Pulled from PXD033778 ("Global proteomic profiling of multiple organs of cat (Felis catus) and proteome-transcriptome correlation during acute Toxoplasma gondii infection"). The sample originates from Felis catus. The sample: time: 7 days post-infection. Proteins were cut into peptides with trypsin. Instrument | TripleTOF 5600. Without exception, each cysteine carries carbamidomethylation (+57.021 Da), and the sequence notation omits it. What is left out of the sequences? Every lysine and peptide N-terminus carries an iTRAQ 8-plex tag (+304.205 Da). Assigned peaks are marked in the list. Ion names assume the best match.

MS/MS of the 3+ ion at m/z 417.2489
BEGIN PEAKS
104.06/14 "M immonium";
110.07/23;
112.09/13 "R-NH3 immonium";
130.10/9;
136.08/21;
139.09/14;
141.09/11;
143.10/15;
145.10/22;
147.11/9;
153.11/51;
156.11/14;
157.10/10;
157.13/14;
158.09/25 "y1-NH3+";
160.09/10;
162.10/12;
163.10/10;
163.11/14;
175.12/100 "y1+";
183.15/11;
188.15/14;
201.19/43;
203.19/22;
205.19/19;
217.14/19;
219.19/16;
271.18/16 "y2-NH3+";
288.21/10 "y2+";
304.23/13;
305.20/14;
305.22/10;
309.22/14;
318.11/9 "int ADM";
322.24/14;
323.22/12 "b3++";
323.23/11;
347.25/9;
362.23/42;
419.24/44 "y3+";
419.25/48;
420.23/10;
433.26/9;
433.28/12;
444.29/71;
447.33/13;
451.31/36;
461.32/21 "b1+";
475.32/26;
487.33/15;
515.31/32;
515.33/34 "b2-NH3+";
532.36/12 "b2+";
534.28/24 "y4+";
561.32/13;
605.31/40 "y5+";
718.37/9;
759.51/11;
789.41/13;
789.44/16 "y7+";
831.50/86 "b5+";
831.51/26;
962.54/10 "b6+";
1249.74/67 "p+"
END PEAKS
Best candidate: RAIADMLR, very high
Precursor mass error: -2.4 ppm; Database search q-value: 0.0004; From protein: Talin 1 (TLN1, A0ABI7X3Y4); Location: 2227-2234; Neutral mass: 1248.725 Da; Residues the ladder does not order: none